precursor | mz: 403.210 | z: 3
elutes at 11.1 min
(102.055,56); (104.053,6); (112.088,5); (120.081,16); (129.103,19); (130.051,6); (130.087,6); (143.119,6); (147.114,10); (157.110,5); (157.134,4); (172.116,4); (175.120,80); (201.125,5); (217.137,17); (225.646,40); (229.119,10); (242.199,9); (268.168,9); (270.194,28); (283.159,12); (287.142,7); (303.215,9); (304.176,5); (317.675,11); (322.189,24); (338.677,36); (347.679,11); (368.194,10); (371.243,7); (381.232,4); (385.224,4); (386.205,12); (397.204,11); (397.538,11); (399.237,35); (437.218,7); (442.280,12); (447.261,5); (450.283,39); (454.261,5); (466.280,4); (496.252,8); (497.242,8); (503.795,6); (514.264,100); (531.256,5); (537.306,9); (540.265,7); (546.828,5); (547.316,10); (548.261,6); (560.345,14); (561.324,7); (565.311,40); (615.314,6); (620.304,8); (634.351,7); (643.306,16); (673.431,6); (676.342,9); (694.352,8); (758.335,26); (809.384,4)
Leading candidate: unknown
Precursor neutral mass: 1206.608 Da

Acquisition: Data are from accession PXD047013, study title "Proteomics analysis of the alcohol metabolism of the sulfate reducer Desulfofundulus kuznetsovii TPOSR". The sample was obtained from Desulfofundulus sp. TPOSR. Conditions of this sample: strain: TPOSR (DSM 110707); genome: GCF_011393055.1; material: cells; treatment: lactate (20 mM) as electron donor; time: mid-exponential phase. Protease for the digest: trypsin. Which instrument and fragmentation? Orbitrap Exploris 480 and HCD.